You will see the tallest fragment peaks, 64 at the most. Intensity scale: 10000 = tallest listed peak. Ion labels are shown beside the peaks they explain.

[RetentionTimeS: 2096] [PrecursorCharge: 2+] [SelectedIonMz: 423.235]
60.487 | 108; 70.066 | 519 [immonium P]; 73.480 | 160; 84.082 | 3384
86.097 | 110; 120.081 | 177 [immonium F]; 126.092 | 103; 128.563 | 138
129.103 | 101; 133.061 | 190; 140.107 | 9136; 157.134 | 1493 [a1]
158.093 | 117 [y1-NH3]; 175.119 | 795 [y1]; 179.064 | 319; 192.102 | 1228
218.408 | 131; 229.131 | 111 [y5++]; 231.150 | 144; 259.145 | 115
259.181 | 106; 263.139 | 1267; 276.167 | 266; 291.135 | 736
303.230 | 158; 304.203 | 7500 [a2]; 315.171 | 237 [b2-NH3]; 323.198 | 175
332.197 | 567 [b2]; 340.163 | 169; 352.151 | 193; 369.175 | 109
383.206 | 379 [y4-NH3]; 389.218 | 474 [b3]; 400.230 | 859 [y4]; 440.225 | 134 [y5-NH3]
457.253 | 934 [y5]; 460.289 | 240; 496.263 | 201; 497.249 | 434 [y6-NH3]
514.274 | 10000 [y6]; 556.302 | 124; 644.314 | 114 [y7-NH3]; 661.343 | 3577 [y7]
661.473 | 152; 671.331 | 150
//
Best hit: K(+56.03)FGGPGAR
Conf.: more likely than not
Runners-up: (+56.03)-KFGGPGAR - less likely
The peaks do not settle the modification site.

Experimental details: Species sampled: Homo sapiens. Experimental condition: strain: U2OS; material: cells (histone gel bands from total extract). Digested with trypsin. For these measurements the instrument was Q Exactive HF and fragmentation was done by HCD.